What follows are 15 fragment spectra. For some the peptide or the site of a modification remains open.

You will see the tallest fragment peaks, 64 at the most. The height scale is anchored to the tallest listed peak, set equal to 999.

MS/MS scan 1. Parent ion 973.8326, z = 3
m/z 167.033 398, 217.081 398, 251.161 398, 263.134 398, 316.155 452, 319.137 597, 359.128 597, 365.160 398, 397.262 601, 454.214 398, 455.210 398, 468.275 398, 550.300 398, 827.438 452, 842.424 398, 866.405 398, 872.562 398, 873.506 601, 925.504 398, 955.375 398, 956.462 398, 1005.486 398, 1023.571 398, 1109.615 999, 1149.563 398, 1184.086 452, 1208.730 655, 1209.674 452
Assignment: GNFYIFDVLDQDGNIVSPSEIQAHLK
P(correct): 60%
Measured neutral mass: 2918.476 Da
Ions assigned:
b3 319.137
y3 397.262
y4 468.275
y8 925.504
b8 956.462
y10 1109.615

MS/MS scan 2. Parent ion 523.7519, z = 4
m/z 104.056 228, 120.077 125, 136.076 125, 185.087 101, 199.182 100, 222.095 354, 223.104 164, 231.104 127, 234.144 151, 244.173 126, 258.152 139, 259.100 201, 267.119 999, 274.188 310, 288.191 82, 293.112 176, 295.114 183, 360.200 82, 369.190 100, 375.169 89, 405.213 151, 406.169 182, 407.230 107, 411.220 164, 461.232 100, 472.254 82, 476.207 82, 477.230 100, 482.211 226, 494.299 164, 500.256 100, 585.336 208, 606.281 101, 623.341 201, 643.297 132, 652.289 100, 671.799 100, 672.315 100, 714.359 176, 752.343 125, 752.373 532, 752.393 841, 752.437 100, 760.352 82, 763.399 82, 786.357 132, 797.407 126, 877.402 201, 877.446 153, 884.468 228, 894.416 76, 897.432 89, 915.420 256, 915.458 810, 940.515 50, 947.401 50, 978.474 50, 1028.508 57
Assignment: no peptide assigned
Measured neutral mass: 2090.978 Da

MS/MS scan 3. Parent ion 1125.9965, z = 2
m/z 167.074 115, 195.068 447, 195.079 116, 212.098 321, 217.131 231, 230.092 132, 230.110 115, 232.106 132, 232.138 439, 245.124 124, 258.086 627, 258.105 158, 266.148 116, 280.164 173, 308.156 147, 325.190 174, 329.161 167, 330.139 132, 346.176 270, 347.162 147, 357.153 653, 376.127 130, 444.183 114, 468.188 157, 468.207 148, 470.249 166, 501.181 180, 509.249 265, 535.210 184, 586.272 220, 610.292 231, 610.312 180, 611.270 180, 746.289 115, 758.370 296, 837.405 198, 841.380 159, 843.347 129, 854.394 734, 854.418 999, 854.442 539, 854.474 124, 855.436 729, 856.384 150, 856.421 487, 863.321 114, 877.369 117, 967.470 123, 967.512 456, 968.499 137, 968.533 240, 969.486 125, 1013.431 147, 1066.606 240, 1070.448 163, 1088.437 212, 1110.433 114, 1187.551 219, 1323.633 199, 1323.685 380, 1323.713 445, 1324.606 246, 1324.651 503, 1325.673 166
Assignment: no confident match
Measured neutral mass: 2249.978 Da

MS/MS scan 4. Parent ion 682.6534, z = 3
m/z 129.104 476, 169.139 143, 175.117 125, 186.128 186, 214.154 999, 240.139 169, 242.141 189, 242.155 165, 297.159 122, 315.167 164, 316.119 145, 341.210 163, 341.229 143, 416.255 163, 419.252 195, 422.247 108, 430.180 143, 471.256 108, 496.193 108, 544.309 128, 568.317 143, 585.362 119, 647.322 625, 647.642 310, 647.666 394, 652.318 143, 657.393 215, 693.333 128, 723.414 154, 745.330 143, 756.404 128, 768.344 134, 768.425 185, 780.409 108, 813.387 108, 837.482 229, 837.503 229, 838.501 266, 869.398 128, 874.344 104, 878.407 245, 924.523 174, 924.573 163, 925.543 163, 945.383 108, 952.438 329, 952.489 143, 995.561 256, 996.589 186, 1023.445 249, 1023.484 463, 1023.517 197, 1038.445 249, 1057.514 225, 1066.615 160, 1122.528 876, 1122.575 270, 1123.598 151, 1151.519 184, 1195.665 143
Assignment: no peptide assigned
Measured neutral mass: 2044.938 Da

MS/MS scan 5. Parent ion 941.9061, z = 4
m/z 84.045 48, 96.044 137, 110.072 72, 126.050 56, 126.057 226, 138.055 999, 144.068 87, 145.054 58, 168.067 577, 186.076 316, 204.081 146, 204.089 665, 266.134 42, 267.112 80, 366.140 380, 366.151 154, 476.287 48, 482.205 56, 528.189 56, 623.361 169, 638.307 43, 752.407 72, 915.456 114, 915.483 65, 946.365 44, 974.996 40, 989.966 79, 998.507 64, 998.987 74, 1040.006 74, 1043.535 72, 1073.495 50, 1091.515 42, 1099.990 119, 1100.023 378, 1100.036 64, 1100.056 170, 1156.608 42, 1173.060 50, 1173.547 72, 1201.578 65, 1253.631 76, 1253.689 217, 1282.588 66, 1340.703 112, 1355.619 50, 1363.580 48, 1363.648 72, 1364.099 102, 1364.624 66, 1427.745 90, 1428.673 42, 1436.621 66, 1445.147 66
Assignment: not identified
Measured neutral mass: 3763.595 Da

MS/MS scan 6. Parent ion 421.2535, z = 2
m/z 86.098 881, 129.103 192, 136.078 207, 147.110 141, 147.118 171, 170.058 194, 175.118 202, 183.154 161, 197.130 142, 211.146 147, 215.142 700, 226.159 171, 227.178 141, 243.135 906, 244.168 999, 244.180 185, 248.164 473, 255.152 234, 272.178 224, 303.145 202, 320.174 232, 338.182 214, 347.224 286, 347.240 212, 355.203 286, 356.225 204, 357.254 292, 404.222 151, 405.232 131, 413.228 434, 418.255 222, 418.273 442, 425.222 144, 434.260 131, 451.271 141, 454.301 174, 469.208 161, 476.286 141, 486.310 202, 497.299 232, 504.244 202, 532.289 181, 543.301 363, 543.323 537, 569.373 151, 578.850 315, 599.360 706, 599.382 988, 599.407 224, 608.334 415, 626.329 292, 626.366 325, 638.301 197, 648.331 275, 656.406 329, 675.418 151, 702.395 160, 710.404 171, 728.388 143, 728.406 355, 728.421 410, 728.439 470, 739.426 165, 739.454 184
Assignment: LELLEPK
P(correct): 90%
Intensity explained: 33%
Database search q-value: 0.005
Source protein: Vam6/Vps39-like protein (VPS39, Q96JC1)
Measured neutral mass: 840.492 Da
Ions assigned:
L/I immonium 86.098
y1-H2O 129.103
y1 147.110
a2 215.142
y2-H2O 226.159
b2 243.135
y2 244.168
y3-H2O 355.203
b3 356.225
y4 486.310
y5 599.382
y6-H2O 710.404
y6 728.421

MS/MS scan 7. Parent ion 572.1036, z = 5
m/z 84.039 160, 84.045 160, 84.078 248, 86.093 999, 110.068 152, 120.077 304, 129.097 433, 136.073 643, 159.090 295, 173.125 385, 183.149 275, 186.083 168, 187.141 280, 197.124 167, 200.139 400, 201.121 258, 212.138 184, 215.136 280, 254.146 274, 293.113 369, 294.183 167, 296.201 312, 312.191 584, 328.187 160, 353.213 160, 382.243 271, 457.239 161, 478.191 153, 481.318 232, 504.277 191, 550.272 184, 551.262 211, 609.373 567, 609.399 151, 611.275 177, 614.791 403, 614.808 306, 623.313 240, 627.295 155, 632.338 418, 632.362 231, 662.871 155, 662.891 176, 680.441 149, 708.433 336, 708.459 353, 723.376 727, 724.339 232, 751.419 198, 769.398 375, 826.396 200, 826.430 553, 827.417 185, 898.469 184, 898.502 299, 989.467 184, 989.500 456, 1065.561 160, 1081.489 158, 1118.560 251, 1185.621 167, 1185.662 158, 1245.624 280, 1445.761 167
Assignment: unidentified
Measured neutral mass: 2855.482 Da

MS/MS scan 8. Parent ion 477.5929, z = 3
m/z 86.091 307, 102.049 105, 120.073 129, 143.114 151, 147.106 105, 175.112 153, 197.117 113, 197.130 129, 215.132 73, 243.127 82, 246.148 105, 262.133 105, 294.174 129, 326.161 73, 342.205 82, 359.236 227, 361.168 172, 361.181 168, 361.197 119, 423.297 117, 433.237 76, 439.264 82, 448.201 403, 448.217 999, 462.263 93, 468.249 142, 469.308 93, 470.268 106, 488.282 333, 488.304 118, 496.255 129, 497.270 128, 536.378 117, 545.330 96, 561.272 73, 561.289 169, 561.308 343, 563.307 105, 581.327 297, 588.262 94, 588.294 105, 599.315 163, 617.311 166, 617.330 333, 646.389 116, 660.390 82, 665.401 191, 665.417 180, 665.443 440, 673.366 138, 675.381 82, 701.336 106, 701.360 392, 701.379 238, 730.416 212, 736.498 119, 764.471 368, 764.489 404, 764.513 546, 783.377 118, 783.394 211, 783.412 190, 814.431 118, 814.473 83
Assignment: KEWSGLLEELAR
P(correct): 95%
Intensity explained: 21%
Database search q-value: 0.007
Source protein: ATP-dependent 6-phosphofructokinase, platelet type (PFKP, Q01813)
Measured neutral mass: 1429.757 Da
Ions assigned:
y1 175.112
y2 246.148
y3-NH3 342.205
y3 359.236
y4-H2O 470.268
y4 488.282
b5 588.262
y5-H2O 599.315
y5 617.330
a6 673.366
b6 701.360
y6 730.416
b7 814.431

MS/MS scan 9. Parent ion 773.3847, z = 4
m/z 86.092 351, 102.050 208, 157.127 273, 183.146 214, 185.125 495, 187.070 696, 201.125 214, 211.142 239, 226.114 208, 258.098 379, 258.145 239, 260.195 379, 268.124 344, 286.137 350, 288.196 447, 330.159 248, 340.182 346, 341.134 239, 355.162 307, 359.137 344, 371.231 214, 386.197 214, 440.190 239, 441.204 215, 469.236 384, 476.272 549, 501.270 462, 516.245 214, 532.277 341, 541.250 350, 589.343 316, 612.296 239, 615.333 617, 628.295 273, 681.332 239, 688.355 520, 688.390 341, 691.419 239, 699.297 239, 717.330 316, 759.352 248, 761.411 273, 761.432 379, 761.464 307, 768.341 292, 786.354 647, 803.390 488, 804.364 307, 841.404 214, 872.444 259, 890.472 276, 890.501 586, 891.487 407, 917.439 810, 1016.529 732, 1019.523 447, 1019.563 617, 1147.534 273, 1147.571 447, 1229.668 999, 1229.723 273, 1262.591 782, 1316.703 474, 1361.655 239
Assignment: unknown
Measured neutral mass: 3089.510 Da

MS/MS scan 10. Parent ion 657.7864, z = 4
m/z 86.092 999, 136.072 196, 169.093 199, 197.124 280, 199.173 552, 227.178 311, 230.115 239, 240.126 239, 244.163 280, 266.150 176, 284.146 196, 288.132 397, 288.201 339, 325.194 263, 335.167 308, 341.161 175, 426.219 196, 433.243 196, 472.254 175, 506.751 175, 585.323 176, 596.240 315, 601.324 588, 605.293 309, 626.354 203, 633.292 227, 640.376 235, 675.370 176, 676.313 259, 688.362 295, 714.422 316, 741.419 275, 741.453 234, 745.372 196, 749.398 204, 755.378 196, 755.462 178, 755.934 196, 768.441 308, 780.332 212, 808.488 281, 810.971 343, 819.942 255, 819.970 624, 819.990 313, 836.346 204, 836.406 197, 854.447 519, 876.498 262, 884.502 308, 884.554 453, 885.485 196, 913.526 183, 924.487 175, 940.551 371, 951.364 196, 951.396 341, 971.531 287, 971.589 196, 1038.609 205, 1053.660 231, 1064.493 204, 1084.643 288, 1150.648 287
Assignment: unknown
Measured neutral mass: 2627.116 Da

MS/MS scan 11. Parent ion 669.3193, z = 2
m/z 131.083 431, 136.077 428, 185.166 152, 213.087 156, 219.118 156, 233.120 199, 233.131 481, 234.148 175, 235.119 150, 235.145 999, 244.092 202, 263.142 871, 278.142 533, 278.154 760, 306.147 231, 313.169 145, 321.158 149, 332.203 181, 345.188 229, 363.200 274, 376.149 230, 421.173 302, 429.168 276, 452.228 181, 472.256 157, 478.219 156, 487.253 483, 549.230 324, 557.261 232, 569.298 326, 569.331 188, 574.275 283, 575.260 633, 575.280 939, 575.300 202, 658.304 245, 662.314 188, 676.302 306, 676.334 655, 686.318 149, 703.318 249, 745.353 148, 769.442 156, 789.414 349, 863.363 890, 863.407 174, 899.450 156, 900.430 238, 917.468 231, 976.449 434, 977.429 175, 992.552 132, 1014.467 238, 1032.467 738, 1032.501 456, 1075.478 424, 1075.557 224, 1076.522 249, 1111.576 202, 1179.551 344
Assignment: YVVLC[+57.0215]ESPQDK
P(correct): 90%
Intensity explained: 30%
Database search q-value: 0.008
Source protein: TBC1 domain family member 15 (TBC1D15, Q8TC07)
Measured neutral mass: 1336.624 Da
Ions assigned:
Y immonium 136.077
a2 235.145
b2 263.142
internal VVLC[+57.0215] 472.256
y4 487.253
y5-NH3 557.261
y5 574.275
y6-NH3 686.318
y6 703.318
y7 863.363
y8 976.449
y9 1075.478
b9 1076.522

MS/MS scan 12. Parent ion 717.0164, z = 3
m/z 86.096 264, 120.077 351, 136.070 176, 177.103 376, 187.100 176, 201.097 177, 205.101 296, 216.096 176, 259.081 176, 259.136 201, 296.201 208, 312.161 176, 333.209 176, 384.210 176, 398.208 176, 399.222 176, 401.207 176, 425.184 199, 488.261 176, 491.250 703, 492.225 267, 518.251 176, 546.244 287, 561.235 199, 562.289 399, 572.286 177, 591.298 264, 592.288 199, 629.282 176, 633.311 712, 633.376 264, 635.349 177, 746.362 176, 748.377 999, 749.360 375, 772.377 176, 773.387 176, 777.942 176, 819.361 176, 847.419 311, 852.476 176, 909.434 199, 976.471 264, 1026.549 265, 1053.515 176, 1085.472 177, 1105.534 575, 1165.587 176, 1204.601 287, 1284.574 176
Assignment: GFGFVTYATVEEVDAAMNAR via the M+1 peak
P(correct): 90%
Intensity explained: 44%
Measured neutral mass: 2148.027 Da (M+1 peak)
Ions assigned:
a2 177.103
b2 205.101
internal ATVE 401.207
y4 491.250
y5 562.289
b6-H2O 591.298
y6 633.311
y7 748.377
b7 772.377
b7 iso1 773.387
y8 847.419
y9 976.471
y10 1105.534
y11 1204.601

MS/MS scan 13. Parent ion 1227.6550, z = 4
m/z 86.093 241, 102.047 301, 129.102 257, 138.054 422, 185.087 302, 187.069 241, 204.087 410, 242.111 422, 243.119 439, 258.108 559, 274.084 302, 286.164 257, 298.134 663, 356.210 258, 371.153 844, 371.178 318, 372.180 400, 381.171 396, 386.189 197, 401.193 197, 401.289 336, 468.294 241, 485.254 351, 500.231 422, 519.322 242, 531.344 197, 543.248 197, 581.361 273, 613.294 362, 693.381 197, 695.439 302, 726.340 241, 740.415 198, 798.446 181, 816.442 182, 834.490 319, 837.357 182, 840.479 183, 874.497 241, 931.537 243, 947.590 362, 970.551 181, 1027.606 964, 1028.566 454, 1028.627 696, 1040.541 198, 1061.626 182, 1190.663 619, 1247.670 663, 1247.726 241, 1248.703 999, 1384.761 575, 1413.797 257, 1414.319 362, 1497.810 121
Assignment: no confident match
Measured neutral mass: 4906.591 Da

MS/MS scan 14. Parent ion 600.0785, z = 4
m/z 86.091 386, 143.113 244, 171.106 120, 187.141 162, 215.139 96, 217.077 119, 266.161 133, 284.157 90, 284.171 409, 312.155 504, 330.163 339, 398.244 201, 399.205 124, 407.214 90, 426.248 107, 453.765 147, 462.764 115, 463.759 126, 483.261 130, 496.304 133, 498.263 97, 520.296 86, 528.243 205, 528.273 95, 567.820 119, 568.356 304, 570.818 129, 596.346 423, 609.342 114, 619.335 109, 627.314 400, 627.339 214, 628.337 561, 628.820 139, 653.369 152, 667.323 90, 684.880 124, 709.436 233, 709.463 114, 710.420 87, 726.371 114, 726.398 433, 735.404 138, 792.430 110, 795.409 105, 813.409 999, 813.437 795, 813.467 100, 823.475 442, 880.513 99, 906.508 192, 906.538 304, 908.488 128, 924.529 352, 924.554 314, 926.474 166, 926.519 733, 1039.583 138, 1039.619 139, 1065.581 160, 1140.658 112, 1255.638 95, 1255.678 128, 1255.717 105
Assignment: none found
Measured neutral mass: 2396.285 Da

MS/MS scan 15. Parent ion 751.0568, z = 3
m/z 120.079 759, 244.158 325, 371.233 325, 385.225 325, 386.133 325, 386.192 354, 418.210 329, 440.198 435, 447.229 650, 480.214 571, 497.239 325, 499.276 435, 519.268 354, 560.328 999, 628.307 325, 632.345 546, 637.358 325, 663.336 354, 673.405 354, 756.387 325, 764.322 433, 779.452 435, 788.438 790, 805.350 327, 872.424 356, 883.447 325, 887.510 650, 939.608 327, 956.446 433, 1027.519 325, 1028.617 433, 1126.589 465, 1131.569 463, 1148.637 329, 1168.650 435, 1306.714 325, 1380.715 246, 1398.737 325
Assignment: EIQEVQAFTGNFVDLISGQR
P(correct): 90%
Intensity explained: 39%
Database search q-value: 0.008
Source protein: Microtubule-actin cross-linking factor 1, isoforms 1/2/3/4/5 (MACF1, Q9UPN3)
Measured neutral mass: 2250.149 Da
Ions assigned:
F immonium 120.079
internal LISG 371.233
y7-NH3 2+ 386.192
internal GNFV 418.210
y4 447.229
y5 560.328
y6 673.405
y7 788.438
y8 887.510
y10-NH3 1131.569
y10 1148.637
y12 1306.714

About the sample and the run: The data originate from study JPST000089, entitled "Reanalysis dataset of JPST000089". The analysed material came from Homo sapiens. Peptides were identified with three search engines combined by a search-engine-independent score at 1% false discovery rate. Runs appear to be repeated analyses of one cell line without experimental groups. The protein sample was treated with trypsin for digestion. Acquired on TripleTOF 5600.